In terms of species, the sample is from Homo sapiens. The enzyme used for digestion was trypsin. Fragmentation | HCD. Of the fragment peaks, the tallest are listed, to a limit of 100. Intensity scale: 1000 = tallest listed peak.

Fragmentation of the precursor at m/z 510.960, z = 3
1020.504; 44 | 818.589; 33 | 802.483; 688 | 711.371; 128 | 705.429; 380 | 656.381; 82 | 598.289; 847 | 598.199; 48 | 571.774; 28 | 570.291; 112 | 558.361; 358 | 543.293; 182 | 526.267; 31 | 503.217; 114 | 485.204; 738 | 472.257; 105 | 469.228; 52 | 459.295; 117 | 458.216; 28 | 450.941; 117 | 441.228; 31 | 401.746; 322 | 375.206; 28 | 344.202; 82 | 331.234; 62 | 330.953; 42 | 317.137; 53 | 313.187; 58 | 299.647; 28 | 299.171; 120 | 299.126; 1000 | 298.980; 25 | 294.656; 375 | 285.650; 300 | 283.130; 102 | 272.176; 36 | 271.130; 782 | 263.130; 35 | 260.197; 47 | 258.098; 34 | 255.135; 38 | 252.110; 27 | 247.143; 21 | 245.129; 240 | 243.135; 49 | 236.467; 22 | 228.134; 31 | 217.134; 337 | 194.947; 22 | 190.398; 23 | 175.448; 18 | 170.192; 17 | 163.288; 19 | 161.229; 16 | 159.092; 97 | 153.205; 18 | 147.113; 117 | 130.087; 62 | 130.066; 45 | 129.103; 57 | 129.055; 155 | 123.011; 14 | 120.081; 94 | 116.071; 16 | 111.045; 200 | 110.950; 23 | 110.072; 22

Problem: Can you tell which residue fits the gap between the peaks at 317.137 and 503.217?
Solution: The gap is 186.080, which matches tryptophan (W), residue mass 186.079.

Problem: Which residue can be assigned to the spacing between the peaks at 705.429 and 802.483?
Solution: The spacing comes out at 97.054. That corresponds to proline (P), residue mass 97.053.

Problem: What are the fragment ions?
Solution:
* 110.072 = Imm-H
* 120.081 = Imm-F
* 129.103 = y1-H2O
* 130.087 = y1-NH3
* 147.113 = y1
* 159.092 = Imm-W
* 217.134 = int(PF-CO)
* 228.134 = int(VQ)
* 245.129 = int(PF)
* 247.143 = int(FV)
* 252.110 = b3(2+)
* 260.197 = y2
* 299.126 = b2-H2O
* 299.171 = int(VQA)
* 299.647 = b4-H2O(2+)
* 313.187 = int(QAL)
* 317.137 = b2
* 331.234 = y3
* 375.206 = int(FVQ)
* 401.746 = y7(2+)
* 459.295 = y4
* 472.257 = int(PFVQ)
* 485.204 = b3-H2O
* 503.217 = b3
* 543.293 = int(PFVQA)
* 558.361 = y5
* 598.289 = b4-H2O
* 656.381 = int(PFVQAL)
* 705.429 = y6
* 711.371 = b5-H2O
* 802.483 = y7

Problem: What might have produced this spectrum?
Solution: (+42.01)-HHWILPFVQALK
Estimated confidence: 0.99
Close rivals: none found

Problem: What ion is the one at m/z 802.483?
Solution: m/z 802.483 is due to y7, that is, the last 7 residues (PFVQALK), charge 1+.